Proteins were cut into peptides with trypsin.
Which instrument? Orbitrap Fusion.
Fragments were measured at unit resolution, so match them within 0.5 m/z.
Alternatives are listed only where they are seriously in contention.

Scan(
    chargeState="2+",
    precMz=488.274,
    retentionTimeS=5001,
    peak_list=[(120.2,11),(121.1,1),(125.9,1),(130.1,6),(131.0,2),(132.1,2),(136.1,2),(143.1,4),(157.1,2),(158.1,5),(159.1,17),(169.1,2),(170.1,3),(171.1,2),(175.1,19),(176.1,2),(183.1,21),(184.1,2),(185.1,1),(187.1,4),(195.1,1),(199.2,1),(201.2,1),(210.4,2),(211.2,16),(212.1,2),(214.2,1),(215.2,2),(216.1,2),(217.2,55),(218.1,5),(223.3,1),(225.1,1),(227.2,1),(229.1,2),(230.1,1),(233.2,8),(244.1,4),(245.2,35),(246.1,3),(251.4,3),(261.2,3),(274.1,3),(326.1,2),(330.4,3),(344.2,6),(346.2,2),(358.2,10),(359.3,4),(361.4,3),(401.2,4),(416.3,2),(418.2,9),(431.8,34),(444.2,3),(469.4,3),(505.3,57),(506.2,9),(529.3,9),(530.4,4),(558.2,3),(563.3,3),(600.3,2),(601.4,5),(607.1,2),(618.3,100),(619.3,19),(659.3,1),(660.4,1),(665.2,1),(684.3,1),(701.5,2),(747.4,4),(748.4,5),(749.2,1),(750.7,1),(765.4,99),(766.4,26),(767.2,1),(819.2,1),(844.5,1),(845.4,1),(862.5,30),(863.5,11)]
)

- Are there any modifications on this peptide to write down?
  None to report.

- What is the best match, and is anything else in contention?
  LPFLSGWR [0.99]

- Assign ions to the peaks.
  y1 (175.1), y2 (361.4), y3 (418.2), y4 (505.3), y5 (618.3), y6 (765.4), y7 (862.5), y7 2+ (431.8), b2 (211.2), b3 (358.2), y1-NH3 (158.1), y2-NH3 (344.2), y3-NH3 (401.2), y5-NH3 (601.4), y6-H2O (747.4), y6-NH3 (748.4), a2 (183.1), a3 (330.4), imm. F (120.2), imm. W (159.1), b3 iso1 (359.3), y4 iso1 (506.2), y5 iso1 (619.3), y6-NH3 iso1 (749.2), y6 iso1 (766.4), y7 iso1 (863.5)

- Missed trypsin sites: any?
  The peptide contains none.

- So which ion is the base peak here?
  The ion y5 accounts for m/z 618.3: the last 5 residues (LSGWR), charge 1+.